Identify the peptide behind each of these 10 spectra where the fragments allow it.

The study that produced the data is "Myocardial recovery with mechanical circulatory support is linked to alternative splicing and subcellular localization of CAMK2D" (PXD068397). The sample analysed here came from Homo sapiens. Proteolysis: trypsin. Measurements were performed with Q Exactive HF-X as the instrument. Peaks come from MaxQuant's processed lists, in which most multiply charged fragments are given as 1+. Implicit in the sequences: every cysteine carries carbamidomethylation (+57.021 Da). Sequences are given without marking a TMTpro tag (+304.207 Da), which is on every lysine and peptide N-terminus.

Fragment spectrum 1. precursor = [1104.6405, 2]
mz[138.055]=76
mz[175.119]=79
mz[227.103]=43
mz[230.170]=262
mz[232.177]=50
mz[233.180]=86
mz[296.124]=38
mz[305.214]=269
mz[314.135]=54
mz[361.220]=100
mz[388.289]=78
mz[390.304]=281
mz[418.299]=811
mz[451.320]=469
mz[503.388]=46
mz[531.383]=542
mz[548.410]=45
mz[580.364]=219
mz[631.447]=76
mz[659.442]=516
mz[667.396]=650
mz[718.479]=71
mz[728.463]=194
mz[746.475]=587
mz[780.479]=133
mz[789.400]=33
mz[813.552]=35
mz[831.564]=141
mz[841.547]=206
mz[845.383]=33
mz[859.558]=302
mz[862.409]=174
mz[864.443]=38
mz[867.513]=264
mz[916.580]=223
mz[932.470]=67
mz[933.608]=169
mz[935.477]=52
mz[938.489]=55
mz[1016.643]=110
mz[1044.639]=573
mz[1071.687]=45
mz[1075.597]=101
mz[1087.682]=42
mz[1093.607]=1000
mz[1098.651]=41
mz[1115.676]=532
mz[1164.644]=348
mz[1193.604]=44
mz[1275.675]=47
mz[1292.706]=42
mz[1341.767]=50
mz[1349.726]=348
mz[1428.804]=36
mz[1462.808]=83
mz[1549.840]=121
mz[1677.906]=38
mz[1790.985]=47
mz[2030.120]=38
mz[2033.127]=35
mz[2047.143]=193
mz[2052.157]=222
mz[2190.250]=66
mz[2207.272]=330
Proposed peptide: LLQSIGQAPESISEK
Est. probability: 99%
Mods: only the fixed ones | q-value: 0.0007 | Taxon: Homo sapiens
Matched peaks:
y1+: 451.320
y2+: 580.364
y3+: 667.396
y4+: 780.479
y5+: 867.513
y7+: 1093.607
y8+: 1164.644
y9+: 1292.706
y10+: 1349.726
y11+: 1462.808
y12+: 1549.840
y13+: 1677.906
y14+: 1790.985
b1+: 418.299
b2+: 531.383
b3+: 659.442
b4+: 746.475
b5+: 859.558
b6+: 916.580
b7+: 1044.639
b8+: 1115.676
b10+: 1341.767
b11+: 1428.804
y7-H2O+: 1075.597
y9-NH3+: 1275.675
b4-H2O+: 728.463
b5-H2O+: 841.547
b8-NH3+: 1098.651
a1+: 390.304
a2+: 503.388
a3+: 631.447
a4+: 718.479
a5+: 831.564
a7+: 1016.643
a8+: 1087.682
int(PE): 227.103
int(PES-H2O): 296.124
int(PES): 314.135
tag ion: 305.214

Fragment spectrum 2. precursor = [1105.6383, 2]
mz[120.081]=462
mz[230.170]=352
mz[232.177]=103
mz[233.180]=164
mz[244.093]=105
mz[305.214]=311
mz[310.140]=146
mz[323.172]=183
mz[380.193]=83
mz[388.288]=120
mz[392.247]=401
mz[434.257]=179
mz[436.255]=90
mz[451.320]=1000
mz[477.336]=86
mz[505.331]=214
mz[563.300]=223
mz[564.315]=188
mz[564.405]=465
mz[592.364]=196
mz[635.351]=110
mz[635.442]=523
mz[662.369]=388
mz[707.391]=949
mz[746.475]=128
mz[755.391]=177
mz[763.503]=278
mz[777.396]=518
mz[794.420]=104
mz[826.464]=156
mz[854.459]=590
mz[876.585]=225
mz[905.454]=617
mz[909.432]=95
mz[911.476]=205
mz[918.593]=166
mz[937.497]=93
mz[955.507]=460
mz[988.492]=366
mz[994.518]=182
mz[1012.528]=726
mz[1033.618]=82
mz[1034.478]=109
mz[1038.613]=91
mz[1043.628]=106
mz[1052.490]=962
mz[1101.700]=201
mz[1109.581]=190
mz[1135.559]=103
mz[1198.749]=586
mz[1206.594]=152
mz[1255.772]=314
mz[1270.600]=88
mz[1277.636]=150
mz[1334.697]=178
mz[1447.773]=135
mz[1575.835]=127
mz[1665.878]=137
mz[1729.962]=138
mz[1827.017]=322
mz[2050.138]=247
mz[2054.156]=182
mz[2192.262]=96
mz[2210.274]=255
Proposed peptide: SLSDFTGPPQLQALK
Est. probability: 99%
Mods: only the fixed ones | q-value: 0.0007 | Taxon: Homo sapiens
Matched peaks:
y1+: 451.320
y2+: 564.405
y3+: 635.442
y4+: 763.503
y5+: 876.585
y7+: 1101.700
y8+: 1198.749
y9+: 1255.772
b1+: 392.247
b2+: 505.331
b3+: 592.364
b4+: 707.391
b5+: 854.459
b6+: 955.507
b7+: 1012.528
b8+: 1109.581
b10+: 1334.697
b11+: 1447.773
b12+: 1575.835
y4-NH3+: 746.475
b6-H2O+: 937.497
b7-H2O+: 994.518
a2+: 477.336
a5+: 826.464
p+: 2210.274
int(PPQ): 323.172
int(GPPQ): 380.193
int(PPQL): 436.255
int(PPQLQ): 564.315
int(PPQLQA): 635.351
imm(F): 120.081
tag ion: 305.214

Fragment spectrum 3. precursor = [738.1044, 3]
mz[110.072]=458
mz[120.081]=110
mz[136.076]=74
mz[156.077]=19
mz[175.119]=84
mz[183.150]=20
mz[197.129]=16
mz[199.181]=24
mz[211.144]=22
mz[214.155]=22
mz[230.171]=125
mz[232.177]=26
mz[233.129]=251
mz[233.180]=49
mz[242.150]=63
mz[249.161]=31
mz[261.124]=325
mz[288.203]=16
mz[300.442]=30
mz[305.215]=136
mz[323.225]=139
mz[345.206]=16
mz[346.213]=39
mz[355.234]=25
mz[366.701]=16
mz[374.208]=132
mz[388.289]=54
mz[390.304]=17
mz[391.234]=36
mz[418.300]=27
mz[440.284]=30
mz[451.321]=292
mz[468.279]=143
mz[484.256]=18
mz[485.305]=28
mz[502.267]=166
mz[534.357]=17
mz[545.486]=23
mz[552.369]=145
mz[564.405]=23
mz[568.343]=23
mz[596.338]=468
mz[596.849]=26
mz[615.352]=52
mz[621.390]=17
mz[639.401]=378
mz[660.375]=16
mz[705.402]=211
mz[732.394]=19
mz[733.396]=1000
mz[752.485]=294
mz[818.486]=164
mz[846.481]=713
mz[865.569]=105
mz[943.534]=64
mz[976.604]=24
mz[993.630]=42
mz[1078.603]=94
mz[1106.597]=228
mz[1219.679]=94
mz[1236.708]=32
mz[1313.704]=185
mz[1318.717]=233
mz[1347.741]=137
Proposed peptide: YQHLPYIQILSTK
Est. probability: 99%
Mods: only the fixed ones | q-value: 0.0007 | Taxon: Homo sapiens
Matched peaks:
y1+: 451.321
y2+: 552.369
y3+: 639.401
y4+: 752.485
y5+: 865.569
y6+: 993.630
b1+: 468.279
b2+: 596.338
b3+: 733.396
b4+: 846.481
b5+: 943.534
b6+: 1106.597
b7+: 1219.679
b8+: 1347.741
y2-H2O+: 534.357
y3-H2O+: 621.390
y6-NH3+: 976.604
a1+: 440.284
a2+: 568.343
a3+: 705.402
a4+: 818.486
a6+: 1078.603
int(LP-CO): 183.150
int(LP): 211.144
int(IQ-CO): 214.155
int(PY-CO): 233.129
int(IQ): 242.150
int(PY): 261.124
int(IQI): 355.234
int(LPY): 374.208
int(PYIQ): 502.267
int(PYIQI): 615.352
imm(H): 110.072
imm(Y): 136.076
tag ion: 305.215

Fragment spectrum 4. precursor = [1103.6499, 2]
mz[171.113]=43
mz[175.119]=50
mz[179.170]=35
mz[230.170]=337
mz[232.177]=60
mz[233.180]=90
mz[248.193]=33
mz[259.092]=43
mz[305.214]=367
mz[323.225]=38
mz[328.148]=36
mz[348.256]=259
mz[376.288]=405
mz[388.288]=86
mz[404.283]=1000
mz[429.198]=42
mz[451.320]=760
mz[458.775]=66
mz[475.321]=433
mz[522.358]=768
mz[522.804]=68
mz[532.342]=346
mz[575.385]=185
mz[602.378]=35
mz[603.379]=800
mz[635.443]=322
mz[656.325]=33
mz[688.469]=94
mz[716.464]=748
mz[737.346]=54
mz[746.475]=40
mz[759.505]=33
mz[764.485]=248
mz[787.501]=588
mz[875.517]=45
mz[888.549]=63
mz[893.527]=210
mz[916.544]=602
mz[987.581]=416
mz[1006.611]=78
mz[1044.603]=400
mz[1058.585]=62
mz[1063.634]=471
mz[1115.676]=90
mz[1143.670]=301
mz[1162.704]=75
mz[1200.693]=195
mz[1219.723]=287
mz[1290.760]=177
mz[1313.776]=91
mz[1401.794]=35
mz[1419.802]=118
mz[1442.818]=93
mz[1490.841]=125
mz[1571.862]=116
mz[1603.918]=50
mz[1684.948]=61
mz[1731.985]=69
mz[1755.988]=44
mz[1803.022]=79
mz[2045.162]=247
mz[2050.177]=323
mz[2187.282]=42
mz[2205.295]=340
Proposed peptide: VAGALAEAGVGLEEIAK
Est. probability: 99%
Mods: only the fixed ones | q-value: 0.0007 | Taxon: Homo sapiens
Matched peaks:
y1+: 451.320
y2+: 522.358
y3+: 635.443
y4+: 764.485
y5+: 893.527
y6+: 1006.611
y7+: 1063.634
y8+: 1162.704
y9+: 1219.723
y10+: 1290.760
y11+: 1419.802
y12+: 1490.841
y13+: 1603.918
y15+: 1731.985
y16+: 1803.022
b1+: 404.283
b2+: 475.321
b3+: 532.342
b4+: 603.379
b5+: 716.464
b6+: 787.501
b7+: 916.544
b8+: 987.581
b9+: 1044.603
b10+: 1143.670
b11+: 1200.693
b12+: 1313.776
b13+: 1442.818
b14+: 1571.862
b15+: 1684.948
b16+: 1755.988
y4-H2O+: 746.475
y5-H2O+: 875.517
y11-H2O+: 1401.794
a1+: 376.288
a4+: 575.385
a5+: 688.469
a6+: 759.505
a7+: 888.549
a10+: 1115.676
int(GL): 171.113
int(EE): 259.092
int(GLEE): 429.198
tag ion: 305.214

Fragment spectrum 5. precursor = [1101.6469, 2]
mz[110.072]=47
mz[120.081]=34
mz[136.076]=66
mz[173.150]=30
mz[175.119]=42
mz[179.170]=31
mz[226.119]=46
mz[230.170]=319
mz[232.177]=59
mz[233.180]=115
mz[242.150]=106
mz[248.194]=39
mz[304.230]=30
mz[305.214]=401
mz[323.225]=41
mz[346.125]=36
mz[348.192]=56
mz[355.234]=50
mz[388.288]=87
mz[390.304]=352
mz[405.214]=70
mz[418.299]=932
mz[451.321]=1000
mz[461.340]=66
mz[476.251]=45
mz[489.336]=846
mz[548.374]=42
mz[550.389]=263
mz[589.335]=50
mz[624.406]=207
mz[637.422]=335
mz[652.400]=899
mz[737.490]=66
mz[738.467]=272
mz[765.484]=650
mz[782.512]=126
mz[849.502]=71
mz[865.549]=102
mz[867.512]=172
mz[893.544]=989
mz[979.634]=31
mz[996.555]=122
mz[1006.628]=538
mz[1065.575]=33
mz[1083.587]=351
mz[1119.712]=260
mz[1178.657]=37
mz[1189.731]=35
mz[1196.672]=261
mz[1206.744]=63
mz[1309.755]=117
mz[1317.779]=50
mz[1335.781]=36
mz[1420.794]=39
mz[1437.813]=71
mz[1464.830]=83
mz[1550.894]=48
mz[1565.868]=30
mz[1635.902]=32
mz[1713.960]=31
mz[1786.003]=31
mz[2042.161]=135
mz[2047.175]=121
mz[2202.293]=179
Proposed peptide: LAYLQILSEETSVK
Est. probability: 99%
Mods: only the fixed ones | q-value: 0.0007 | Taxon: Homo sapiens
Matched peaks:
y1+: 451.321
y2+: 550.389
y3+: 637.422
y4+: 738.467
y5+: 867.512
y6+: 996.555
y7+: 1083.587
y8+: 1196.672
y9+: 1309.755
y10+: 1437.813
y11+: 1550.894
y12+: 1713.960
b1+: 418.299
b2+: 489.336
b3+: 652.400
b4+: 765.484
b5+: 893.544
b6+: 1006.628
b7+: 1119.712
b8+: 1206.744
b9+: 1335.781
b10+: 1464.830
b11+: 1565.868
y5-H2O+: 849.502
y7-H2O+: 1065.575
y8-H2O+: 1178.657
y10-NH3+: 1420.794
b9-H2O+: 1317.779
a1+: 390.304
a2+: 461.340
a3+: 624.406
a4+: 737.490
a5+: 865.549
p+: 2202.293
int(LQ): 242.150
int(SEE): 346.125
int(AYL): 348.192
int(LQI): 355.234
int(YLQ): 405.214
int(AYLQ): 476.251
imm(Y): 136.076
tag ion: 305.214

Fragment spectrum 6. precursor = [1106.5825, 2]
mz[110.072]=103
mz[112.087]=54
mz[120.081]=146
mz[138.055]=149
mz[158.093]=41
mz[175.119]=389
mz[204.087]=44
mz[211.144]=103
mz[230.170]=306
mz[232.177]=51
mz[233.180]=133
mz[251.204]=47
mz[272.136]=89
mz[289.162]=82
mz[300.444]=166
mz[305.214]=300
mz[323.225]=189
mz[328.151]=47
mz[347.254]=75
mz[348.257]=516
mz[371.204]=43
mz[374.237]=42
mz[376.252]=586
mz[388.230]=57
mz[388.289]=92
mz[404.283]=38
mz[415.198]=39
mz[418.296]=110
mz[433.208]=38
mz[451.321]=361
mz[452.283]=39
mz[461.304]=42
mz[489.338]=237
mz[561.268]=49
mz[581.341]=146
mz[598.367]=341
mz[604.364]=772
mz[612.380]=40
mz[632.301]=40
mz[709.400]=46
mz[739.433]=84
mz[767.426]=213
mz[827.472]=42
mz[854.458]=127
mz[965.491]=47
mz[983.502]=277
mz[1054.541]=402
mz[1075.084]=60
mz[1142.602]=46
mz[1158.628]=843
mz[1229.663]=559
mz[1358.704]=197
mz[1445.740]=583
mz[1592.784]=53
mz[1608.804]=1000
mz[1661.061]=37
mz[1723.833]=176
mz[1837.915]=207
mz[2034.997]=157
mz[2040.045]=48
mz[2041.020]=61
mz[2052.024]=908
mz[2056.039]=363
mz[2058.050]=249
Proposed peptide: ALDYCHSKGIM[+15.9949]HR
Est. probability: 50%
Matched peaks:
y1+: 175.119
y9+: 1445.740
y10+: 1608.804
y11+: 1723.833
b1+: 376.252
b2+: 489.338
b3+: 604.364
b4+: 767.426
y1-NH3+: 158.093
a1+: 348.257
a4+: 739.433
imm(H): 110.072
imm(R-NH3): 112.087
tag ion: 305.214

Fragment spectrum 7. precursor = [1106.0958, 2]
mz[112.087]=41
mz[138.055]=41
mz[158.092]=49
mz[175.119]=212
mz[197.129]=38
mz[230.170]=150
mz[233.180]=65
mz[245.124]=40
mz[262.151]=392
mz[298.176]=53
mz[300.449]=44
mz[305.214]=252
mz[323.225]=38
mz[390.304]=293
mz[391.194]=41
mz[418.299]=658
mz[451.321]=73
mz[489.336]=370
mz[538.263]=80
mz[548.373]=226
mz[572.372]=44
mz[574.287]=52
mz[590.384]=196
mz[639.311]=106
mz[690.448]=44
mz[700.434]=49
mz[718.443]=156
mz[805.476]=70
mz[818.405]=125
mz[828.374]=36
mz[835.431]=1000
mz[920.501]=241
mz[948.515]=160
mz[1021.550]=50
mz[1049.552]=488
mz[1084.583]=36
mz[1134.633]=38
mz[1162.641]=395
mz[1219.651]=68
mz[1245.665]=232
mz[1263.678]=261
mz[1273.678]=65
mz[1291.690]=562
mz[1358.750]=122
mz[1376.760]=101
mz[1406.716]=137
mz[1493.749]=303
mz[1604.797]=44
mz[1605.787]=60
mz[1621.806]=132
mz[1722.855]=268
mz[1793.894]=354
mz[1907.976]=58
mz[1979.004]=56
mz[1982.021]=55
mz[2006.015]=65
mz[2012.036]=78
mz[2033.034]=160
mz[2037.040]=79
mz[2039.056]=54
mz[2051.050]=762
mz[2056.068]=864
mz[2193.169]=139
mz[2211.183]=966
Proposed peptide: unidentified

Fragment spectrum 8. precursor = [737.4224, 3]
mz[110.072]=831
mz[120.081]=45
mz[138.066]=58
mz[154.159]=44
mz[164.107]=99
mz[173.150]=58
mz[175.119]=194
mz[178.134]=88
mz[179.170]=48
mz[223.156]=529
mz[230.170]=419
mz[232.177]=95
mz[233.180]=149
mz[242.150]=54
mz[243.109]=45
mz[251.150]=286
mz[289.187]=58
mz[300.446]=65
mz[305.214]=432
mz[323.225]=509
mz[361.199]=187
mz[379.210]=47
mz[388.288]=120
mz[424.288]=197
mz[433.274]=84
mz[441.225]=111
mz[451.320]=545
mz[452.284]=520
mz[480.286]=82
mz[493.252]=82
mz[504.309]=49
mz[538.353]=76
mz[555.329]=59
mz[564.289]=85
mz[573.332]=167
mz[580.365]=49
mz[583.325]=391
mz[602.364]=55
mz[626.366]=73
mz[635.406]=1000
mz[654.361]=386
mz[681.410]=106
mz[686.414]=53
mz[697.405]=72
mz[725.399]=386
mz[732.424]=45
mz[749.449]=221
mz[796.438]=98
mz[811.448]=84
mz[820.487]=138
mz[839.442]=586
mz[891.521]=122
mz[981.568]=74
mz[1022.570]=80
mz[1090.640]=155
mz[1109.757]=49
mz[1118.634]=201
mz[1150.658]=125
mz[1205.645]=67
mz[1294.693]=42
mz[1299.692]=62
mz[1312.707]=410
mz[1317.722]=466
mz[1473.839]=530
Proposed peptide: unassigned

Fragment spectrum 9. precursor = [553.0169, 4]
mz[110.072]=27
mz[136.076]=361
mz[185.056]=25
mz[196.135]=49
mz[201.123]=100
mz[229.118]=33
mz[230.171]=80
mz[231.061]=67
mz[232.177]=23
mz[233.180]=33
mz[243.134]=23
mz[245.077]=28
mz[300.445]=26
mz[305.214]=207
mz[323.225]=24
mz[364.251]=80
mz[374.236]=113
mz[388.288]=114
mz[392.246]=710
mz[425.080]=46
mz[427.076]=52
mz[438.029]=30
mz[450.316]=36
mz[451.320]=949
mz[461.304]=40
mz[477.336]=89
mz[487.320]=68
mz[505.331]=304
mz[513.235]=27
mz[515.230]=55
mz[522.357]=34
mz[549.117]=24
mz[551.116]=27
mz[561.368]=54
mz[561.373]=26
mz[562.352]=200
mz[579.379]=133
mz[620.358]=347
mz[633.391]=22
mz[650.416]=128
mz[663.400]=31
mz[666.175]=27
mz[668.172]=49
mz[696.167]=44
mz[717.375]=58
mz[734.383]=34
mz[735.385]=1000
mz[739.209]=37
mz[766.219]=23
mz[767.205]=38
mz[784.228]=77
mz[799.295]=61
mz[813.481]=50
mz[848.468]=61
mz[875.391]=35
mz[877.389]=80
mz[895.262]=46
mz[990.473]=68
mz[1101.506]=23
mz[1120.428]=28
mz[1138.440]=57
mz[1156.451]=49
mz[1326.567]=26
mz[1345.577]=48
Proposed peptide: unassigned

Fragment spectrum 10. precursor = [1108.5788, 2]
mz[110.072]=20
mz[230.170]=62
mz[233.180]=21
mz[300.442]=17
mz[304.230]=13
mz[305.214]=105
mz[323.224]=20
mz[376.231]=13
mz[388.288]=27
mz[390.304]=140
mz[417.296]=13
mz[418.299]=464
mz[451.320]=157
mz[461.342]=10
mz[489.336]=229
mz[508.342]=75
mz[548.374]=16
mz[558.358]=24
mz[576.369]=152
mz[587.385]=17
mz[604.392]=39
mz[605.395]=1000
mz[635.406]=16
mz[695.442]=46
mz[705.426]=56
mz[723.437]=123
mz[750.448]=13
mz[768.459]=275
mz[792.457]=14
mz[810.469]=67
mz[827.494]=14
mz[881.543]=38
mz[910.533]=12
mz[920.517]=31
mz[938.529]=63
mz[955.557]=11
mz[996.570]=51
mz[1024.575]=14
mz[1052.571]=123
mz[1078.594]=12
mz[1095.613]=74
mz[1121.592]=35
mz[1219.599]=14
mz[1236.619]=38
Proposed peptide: unidentified